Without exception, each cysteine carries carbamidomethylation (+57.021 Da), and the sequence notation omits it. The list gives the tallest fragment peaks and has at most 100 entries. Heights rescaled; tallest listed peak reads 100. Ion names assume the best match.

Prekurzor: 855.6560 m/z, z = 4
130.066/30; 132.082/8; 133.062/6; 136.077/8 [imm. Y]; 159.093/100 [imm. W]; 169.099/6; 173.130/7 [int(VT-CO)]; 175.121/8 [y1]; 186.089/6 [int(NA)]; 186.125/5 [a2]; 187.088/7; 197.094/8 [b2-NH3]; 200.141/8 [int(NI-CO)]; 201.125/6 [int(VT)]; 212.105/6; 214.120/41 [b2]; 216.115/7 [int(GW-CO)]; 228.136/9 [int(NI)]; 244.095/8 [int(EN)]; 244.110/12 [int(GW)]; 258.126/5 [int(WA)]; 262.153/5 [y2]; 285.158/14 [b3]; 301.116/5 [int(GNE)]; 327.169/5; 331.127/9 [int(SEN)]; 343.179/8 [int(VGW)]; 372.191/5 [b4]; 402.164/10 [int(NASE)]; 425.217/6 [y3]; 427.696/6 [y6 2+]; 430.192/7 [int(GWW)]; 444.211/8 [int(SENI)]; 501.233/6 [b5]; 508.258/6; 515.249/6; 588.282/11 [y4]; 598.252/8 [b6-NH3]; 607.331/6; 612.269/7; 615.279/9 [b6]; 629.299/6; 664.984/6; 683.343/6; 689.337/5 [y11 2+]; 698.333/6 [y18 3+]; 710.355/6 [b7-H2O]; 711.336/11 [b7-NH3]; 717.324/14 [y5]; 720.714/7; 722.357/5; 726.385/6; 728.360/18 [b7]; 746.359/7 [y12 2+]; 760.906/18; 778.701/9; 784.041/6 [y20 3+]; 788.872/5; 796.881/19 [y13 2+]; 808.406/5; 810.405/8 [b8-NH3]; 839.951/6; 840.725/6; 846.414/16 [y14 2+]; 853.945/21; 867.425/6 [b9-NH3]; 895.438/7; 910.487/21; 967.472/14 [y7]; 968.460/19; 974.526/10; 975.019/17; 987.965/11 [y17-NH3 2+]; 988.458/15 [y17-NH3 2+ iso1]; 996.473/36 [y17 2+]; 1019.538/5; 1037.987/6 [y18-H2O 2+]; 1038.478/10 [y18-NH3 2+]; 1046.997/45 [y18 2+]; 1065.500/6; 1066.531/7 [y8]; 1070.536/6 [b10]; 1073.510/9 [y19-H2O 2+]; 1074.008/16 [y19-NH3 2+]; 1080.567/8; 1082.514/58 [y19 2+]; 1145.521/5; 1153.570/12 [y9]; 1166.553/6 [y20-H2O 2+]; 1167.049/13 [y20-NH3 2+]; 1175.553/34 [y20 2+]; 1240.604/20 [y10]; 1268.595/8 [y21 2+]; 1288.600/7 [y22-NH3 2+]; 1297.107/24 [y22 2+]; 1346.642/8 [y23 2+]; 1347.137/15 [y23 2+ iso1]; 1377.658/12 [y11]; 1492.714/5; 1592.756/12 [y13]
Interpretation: VNASENIVGWWATGNEVTNHSSVIHEYYSR
Certainty: almost certain, 99%
Mods: none
Formula: C151H219N43O49
Theoretical neutral mass: 3418.5967 Da
Precursor error: -0.5 ppm
Intensity explained: 74%
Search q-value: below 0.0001
Protein match: Eukaryotic translation initiation factor 3 subunit F (LOC113506587, A0A7E5WWK3)
Position in protein: 78-107
Observed mass: 3418.595 Da

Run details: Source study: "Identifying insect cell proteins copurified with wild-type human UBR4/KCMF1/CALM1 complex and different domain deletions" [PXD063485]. The sample was sourced from Trichoplusia ni. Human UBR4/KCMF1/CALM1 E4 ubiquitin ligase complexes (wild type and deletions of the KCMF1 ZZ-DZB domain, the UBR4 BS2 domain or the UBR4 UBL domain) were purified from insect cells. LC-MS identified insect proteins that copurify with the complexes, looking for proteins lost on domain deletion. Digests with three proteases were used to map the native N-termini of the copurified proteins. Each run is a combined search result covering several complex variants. Conditions of this sample: strain: High Five cells; material: purified recombinant human UBR4/KCMF1/CALM1 complex with copurified insect proteins; extract: HisTrap affinity and size-exclusion purification. Enzyme used for proteolysis: trypsin. MS2 spectra: HCD, acquired on Orbitrap Exploris 480.